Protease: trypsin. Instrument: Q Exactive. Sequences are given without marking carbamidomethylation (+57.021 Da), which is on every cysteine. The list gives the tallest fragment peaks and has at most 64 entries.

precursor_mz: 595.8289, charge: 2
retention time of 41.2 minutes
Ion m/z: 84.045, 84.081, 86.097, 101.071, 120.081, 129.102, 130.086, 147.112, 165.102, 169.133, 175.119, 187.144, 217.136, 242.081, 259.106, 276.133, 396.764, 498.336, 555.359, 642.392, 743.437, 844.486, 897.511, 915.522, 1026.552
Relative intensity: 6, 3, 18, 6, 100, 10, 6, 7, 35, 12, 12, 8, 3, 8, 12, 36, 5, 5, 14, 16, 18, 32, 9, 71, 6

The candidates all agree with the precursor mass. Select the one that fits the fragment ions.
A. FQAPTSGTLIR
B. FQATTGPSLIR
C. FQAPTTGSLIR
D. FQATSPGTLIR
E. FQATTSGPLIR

Answer E: FQATTSGPLIR. Matches (b and y ions) = 4 for A, 6 for B, 4 for C, 5 for D and 8 for E.

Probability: 99%
Assigned peaks:
ion	m/z
y(1) +R	175.12
y(4) +PLI	498.34
y(5) +G	555.36
y(6) +S	642.39
y(7) +T	743.44
y(8) +T	844.49
y(9) +A	915.52
b(2) +FQ	276.13
y(9)-H2O	897.51
y(10)-NH3	1026.55
b(2)-NH3	259.11
imm(Q-NH3)	84.05
imm(L/I)	86.10
imm(Q)	101.07
imm(F)	120.08